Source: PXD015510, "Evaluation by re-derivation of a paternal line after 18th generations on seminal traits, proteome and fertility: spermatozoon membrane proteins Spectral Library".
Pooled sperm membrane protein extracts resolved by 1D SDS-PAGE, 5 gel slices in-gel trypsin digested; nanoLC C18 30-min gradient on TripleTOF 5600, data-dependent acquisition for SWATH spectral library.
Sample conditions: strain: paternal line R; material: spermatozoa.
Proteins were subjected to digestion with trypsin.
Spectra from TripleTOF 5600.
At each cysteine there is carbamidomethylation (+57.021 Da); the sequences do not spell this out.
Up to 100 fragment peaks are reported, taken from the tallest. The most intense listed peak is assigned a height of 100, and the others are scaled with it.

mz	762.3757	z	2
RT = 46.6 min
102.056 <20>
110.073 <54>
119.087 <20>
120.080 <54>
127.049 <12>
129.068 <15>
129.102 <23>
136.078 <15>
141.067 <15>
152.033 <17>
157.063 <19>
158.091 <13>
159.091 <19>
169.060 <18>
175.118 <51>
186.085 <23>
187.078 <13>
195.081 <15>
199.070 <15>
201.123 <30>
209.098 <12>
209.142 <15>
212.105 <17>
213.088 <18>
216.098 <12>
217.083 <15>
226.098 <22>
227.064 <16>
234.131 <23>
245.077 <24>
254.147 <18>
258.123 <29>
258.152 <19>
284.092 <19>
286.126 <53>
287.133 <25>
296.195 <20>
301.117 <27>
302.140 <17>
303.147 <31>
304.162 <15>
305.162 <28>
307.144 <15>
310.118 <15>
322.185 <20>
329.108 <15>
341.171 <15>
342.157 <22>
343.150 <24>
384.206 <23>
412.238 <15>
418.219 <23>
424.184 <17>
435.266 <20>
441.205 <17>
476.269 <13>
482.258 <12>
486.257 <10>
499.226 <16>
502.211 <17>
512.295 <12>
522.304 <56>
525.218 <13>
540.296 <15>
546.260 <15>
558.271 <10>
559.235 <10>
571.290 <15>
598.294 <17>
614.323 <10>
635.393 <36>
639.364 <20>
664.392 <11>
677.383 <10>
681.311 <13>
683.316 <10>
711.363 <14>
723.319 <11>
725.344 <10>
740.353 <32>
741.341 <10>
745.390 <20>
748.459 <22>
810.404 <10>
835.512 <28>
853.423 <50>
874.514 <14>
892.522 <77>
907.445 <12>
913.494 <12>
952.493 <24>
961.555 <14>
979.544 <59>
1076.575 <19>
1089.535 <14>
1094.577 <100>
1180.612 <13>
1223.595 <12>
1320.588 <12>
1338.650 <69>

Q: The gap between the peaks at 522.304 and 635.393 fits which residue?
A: A gap of 113.089 fits leucine or isoleucine (L/I), residue mass 113.084.

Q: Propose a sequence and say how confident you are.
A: GQDEDSGSLLSLFR
Posterior probability: 90%

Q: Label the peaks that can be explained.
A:
y1+ 175.118
y2+ 322.185
y3+ 435.266
y4+ 522.304
y5+ 635.393
y6+ 748.459
y7+ 835.512
y8+ 892.522
y9+ 979.544
y10+ 1094.577
y11+ 1223.595
y12+ 1338.650
b2+ 186.085
b3+ 301.117
y2-NH3+ 305.162
y8-H2O+ 874.514
y9-H2O+ 961.555
y10-H2O+ 1076.575
y13-NH3++ 725.344
b2-NH3+ 169.060
b3-NH3+ 284.092
a2+ 158.091
imm(E) 102.056
imm(F) 120.080

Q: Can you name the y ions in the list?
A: y1, y2, y3, y4, y5, y6, y7, y8, y9, y10, y11 and y12.

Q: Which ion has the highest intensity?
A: m/z 1094.577 is identified as y10+, representing the last 10 residues (DSGSLLSLFR), charge 1+.

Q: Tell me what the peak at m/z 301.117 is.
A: The m/z 301.117 peak is b3+, meaning the first 3 residues (GQD), charge 1+.